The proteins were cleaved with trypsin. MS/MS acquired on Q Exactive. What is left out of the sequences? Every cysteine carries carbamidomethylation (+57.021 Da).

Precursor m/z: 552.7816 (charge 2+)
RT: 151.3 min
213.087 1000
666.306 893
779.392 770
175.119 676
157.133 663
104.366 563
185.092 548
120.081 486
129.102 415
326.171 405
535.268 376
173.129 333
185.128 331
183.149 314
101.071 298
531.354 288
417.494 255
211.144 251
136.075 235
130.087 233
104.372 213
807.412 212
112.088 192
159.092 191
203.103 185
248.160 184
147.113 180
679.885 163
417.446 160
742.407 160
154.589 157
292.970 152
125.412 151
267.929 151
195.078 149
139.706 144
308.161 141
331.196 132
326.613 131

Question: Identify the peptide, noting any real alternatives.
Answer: DPILMASAMR
Estimated probability: 99%

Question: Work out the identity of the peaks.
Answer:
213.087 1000 b2
666.306 893 y6
779.392 770 y7
175.119 676 y1
157.133 663 ?
104.366 563 ?
185.092 548 a2
120.081 486 ?
129.102 415 ?
326.171 405 b3
535.268 376 y5
173.129 333 ?
185.128 331 ?
183.149 314 ?
101.071 298 ?
531.354 288 ?
417.494 255 ?
211.144 251 ?
136.075 235 ?
130.087 233 ?
104.372 213 ?
807.412 212 ?
112.088 192 imm R-NH3
159.092 191 ?
203.103 185 ?
248.160 184 ?
147.113 180 ?
679.885 163 ?
417.446 160 ?
742.407 160 ?
154.589 157 ?
292.970 152 ?
125.412 151 ?
267.929 151 ?
195.078 149 b2-H2O
139.706 144 ?
308.161 141 b3-H2O
331.196 132 ?
326.613 131 ?

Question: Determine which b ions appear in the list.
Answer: b2 and b3.